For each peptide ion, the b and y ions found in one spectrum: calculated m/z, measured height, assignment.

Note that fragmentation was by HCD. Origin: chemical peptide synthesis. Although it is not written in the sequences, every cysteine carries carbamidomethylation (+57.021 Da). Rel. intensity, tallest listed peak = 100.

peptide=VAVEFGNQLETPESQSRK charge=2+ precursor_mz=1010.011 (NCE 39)
(147.113; 3) y_1
(171.113; 100) b_2
(270.181; 37) b_3
(303.214; 5) y_2
(390.246; 9) y_3
(399.224; 17) b_4
(518.305; 10) y_4
(605.337; 49) y_5
(717.357; 6) b_7
(734.379; 9) y_6
(831.432; 87) y_7
(932.480; 55) y_8
(1061.522; 53) y_9
(1174.606; 41) y_10
(1285.642; 10) b_12
(1302.665; 13) y_11
(1416.708; 11) y_12
(1473.729; 25) y_13
(1620.798; 15) y_14
(1749.840; 4) y_15

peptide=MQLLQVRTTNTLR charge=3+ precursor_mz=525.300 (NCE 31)
(175.119; 4) y_1
(260.106; 13) b_2
(373.190; 3) b_3
(480.783; 5) y_8(2+)
(536.303; 2) b_9(2+)
(544.812; 9) y_9(2+)
(601.354; 35) y_10(2+)
(657.896; 100) y_11(2+)
(705.389; 1) y_6
(713.401; 22) b_6
(721.926; 42) y_12(2+)

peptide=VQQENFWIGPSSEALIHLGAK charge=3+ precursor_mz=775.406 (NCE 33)
(147.113; 12) y_1
(218.150; 7) y_2
(228.134; 71) b_2
(275.171; 30) y_3
(356.193; 15) b_3
(376.245; 5) y_7(2+)
(388.255; 26) y_4
(485.235; 10) b_4
(519.801; 5) y_10(2+)
(525.314; 59) y_5
(563.317; 7) y_11(2+)
(599.278; 6) b_5
(611.843; 49) y_12(2+)
(638.398; 32) y_6
(640.354; 71) y_13(2+)
(696.896; 22) y_14(2+)
(746.347; 26) b_6
(751.482; 24) y_7
(789.936; 13) y_15(2+)
(822.520; 34) y_8
(932.426; 14) b_7
(951.562; 19) y_9
(1038.594; 23) y_10
(1045.510; 5) b_8
(1125.626; 22) y_11
(1222.679; 43) y_12
(1279.700; 100) y_13
(1392.785; 26) y_14

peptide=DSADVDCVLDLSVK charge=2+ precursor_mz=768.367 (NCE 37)
(147.113; 85) y_1
(203.066; 96) b_2
(246.181; 22) y_2
(274.103; 51) b_3
(333.213; 58) y_3
(389.130; 100) b_4
(446.297; 66) y_4
(561.324; 48) y_5
(674.408; 50) y_6
(773.477; 19) y_7
(1048.534; 44) y_9

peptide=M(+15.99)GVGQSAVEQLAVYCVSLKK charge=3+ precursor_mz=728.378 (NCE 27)
(147.113; 12) y_1
(205.064; 33) b_2
(275.208; 6) y_2
(304.133; 68) b_3
(361.154; 8) b_4
(388.292; 2) y_3
(449.247; 5) y_7(2+)
(475.324; 11) y_4
(489.213; 8) b_5
(498.781; 6) y_8(2+)
(534.299; 13) y_9(2+)
(574.392; 4) y_5
(576.245; 3) b_6
(590.842; 5) y_10(2+)
(647.282; 6) b_7
(654.871; 4) y_11(2+)
(719.392; 15) y_12(2+)
(734.423; 12) y_6
(746.350; 13) b_8
(768.926; 12) y_13(2+)
(804.445; 16) y_14(2+)
(847.961; 38) y_15(2+)
(875.393; 7) b_9
(897.486; 34) y_7
(911.990; 11) y_16(2+)
(940.501; 100) y_17(2+)
(990.035; 13) y_18(2+)
(996.555; 23) y_8
(1003.451; 15) b_10
(1018.546; 8) y_19(2+)
(1067.592; 35) y_9
(1116.535; 3) b_11
(1180.676; 9) y_10
(1187.573; 6) b_12
(1286.641; 3) b_13
(1308.734; 3) y_11
(1437.777; 6) y_12

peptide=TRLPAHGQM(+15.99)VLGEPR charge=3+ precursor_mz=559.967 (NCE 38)
(175.119; 19) y_1
(186.124; 1) b_3(2+)
(258.156; 10) b_2
(272.172; 100) y_2
(338.698; 20) b_6(2+)
(367.209; 28) b_7(2+)
(371.240; 9) b_3
(401.214; 1) y_3
(431.238; 45) b_8(2+)
(458.236; 28) y_4
(468.293; 2) b_4
(504.756; 27) b_9(2+)
(539.330; 65) b_5
(554.290; 8) b_10(2+)
(570.285; 1) y_10(2+)
(571.320; 39) y_5
(670.388; 24) y_6
(676.389; 21) b_6
(733.410; 11) b_7
(817.424; 5) y_7
(861.469; 5) b_8
(1002.504; 3) y_9

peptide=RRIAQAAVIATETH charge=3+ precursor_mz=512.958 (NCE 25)
(156.077; 58) y_1
(257.124; 35) y_2
(313.198; 1) b_5(2+)
(348.717; 2) b_6(2+)
(384.235; 4) b_7(2+)
(386.167; 2) y_3
(433.770; 7) b_8(2+)
(487.215; 3) y_4
(490.312; 10) b_9(2+)
(525.830; 10) b_10(2+)
(558.252; 4) y_5
(576.354; 10) b_11(2+)
(640.875; 100) b_12(2+)
(671.336; 4) y_6
(691.399; 90) b_13(2+)
(770.404; 1) y_7

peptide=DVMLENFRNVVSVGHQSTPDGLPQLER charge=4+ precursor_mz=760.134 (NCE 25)
(175.119; 3) y_1
(215.103; 20) b_2
(304.162; 2) y_2
(321.682; 90) y_5(2+)
(346.143; 11) b_3
(378.224; 1) y_6(2+)
(417.246; 5) y_3
(459.227; 4) b_4
(503.245; 2) b_8(2+)
(512.775; 20) y_9(2+)
(545.304; 6) y_4
(560.266; 5) b_9(2+)
(588.270; 2) b_5
(607.315; 1) y_17(3+)
(609.800; 9) b_10(2+)
(642.357; 100) y_5
(659.335; 2) b_11(2+)
(702.851; 1) b_12(2+)
(704.349; 1) b_19(3+)
(730.386; 2) y_20(3+)
(739.373; 1) y_13(2+)
(752.385; 1) b_13(2+)
(761.699; 2) b_21(3+)
(767.884; 3) y_14(2+)
(779.408; 2) y_21(3+)
(799.394; 1) b_22(3+)
(812.462; 5) y_7
(817.418; 6) y_15(2+)
(817.423; 6) y_22(3+)
(831.745; 1) b_23(3+)
(860.437; 12) y_23(3+)
(860.934; 9) y_16(2+)
(898.132; 15) y_24(3+)
(910.469; 9) y_17(2+)
(913.454; 3) b_16(2+)
(927.489; 2) y_8
(941.812; 26) y_25(3+)
(956.970; 2) b_17(2+)
(1007.494; 18) b_18(2+)
(1017.024; 1) y_19(2+)
(1024.542; 9) y_9
(1113.534; 2) b_20(2+)
(1119.525; 3) b_9
(1142.045; 30) b_21(2+)
(1198.587; 17) b_22(2+)
(1212.622; 2) y_11
(1218.594; 2) b_10
(1317.662; 1) b_11
(1503.762; 1) b_13

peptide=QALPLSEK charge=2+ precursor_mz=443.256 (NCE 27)
(147.113; 15) y_1
(200.103; 10) b_2
(287.166; 67) y_5(2+)
(313.187; 10) b_3
(343.708; 6) y_6(2+)
(363.187; 12) y_3
(476.271; 10) y_4
(573.324; 100) y_5
(686.408; 17) y_6
(757.445; 5) y_7

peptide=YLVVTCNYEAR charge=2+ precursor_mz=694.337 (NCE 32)
(175.119; 7) y_1
(246.156; 13) y_2
(277.155; 100) b_2
(375.199; 4) y_3
(376.223; 24) b_3
(406.671; 2) y_6(2+)
(457.195; 5) y_7(2+)
(475.292; 2) b_4
(506.729; 1) y_8(2+)
(538.262; 5) y_4
(576.339; 1) b_5
(652.305; 11) y_5
(812.336; 27) y_6
(913.383; 89) y_7
(1012.452; 78) y_8
(1111.520; 56) y_9
(1224.604; 3) y_10

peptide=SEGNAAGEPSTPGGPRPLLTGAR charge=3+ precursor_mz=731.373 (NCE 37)
(175.119; 10) y_1
(217.082; 13) b_2
(246.156; 1) y_2
(274.103; 5) b_3
(303.178; 1) y_3
(388.146; 3) b_4
(404.225; 2) y_4
(459.183; 6) b_5
(490.804; 1) y_9(2+)
(517.309; 1) y_5
(519.314; 1) y_10(2+)
(530.221; 1) b_6
(547.825; 1) y_11(2+)
(596.352; 14) y_12(2+)
(646.875; 3) y_13(2+)
(690.391; 3) y_14(2+)
(716.285; 1) b_8
(727.446; 7) y_7
(738.918; 100) y_15(2+)
(803.439; 7) y_16(2+)
(831.950; 51) y_17(2+)
(867.468; 35) y_18(2+)
(902.987; 12) y_19(2+)
(960.008; 2) y_20(2+)
(988.519; 5) y_21(2+)
(1191.696; 1) y_12

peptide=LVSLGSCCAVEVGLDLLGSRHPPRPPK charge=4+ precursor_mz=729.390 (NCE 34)
(147.113; 43) y_1
(171.113; 35) y_3(2+)
(213.160; 80) b_2
(244.166; 37) y_2
(249.163; 9) y_4(2+)
(300.192; 32) b_3
(341.218; 19) y_3
(564.823; 9) y_10(2+)
(621.365; 10) y_11(2+)
(677.907; 55) y_12(2+)
(691.425; 20) y_6
(735.420; 28) y_13(2+)
(791.962; 13) y_14(2+)
(820.473; 100) y_15(2+)
(828.484; 20) y_7
(870.007; 56) y_16(2+)
(934.529; 75) y_17(2+)
(984.063; 36) y_18(2+)
(984.585; 78) y_8
(1019.581; 27) y_19(2+)
(1099.597; 16) y_20(2+)